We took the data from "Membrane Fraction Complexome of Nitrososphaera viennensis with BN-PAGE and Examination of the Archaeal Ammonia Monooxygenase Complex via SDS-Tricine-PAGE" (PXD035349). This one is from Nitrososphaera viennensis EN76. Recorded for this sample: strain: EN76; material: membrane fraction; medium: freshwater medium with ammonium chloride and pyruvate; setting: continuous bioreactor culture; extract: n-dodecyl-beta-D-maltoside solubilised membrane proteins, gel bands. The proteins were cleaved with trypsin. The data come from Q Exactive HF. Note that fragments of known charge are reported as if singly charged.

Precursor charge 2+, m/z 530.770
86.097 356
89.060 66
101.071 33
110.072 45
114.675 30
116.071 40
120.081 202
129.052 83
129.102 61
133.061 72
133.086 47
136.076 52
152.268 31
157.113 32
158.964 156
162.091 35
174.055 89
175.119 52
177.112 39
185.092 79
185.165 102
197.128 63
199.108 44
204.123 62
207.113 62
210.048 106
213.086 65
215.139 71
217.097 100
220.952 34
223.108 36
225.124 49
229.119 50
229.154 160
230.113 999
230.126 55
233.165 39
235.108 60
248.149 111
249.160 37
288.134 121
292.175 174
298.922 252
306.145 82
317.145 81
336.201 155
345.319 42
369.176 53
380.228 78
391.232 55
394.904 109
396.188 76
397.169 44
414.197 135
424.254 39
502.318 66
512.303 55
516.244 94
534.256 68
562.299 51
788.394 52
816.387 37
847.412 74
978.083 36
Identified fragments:
86.097 immonium L/I
120.081 immonium F
133.061 y_1
185.092 int PS
207.113 a_2
213.086 y_2-NH3
217.097 b_2-H2O
229.119 int ID
230.113 y_2
235.108 b_2
288.134 b_3-H2O
306.145 b_3
317.145 y_3
396.188 y_4-H2O
397.169 y_4-NH3
414.197 y_4
516.244 b_5-H2O
534.256 b_5
Interpretation: FSAIDIPSPN (confidence 0.99)
Modified residues: none
Molecular formula: C48H73N11O16
Matched intensity: 46%
Taxon: Nitrososphaera viennensis
Specificity: one end was not made by the enzyme